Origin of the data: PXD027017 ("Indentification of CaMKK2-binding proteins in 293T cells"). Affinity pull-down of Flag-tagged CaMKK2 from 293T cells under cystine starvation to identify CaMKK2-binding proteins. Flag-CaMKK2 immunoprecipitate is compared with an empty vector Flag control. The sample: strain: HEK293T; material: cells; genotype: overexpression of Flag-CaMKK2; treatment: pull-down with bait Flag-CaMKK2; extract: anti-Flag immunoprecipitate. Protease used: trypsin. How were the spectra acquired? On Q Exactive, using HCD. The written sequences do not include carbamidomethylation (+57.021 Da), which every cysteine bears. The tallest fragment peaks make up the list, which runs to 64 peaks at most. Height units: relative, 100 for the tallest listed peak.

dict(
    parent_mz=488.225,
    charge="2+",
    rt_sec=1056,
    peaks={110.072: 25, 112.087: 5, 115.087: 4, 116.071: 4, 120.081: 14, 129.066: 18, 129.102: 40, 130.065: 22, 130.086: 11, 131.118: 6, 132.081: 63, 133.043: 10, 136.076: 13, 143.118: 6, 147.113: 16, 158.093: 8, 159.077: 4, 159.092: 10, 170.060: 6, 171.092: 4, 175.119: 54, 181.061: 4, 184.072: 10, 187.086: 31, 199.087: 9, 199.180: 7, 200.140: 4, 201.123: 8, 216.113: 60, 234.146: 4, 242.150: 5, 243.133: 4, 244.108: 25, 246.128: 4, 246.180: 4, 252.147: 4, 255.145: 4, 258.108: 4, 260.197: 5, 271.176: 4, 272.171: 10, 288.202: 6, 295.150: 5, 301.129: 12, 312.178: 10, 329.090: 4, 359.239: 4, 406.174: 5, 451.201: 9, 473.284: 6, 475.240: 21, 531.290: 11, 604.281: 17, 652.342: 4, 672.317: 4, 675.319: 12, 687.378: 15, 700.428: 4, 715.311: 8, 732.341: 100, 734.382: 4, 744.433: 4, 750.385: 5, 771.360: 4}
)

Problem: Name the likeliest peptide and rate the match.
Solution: GWGAEYHR [confident, 99%]

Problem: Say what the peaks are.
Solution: 175.119 [y1] | 312.178 [y2] | 475.240 [y3] | 604.281 [y4] | 675.319 [y5] | 732.341 [y6] | 244.108 [b2] | 301.129 [b3] | 158.093 [y1-NH3] | 295.150 [y2-NH3] | 715.311 [y6-NH3] | 451.201 [y7-NH3(2+)] | 216.113 [a2] | 129.066 [int. GA] | 258.108 [int. GAE] | 110.072 [imm H] | 112.087 [imm R-NH3] | 136.076 [imm Y] | 159.092 [imm W]

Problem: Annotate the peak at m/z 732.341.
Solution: At m/z 732.341: y6, corresponding to the last 6 residues (GAEYHR), charge 1+.

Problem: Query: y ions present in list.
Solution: y1, y2, y3, y4, y5 and y6.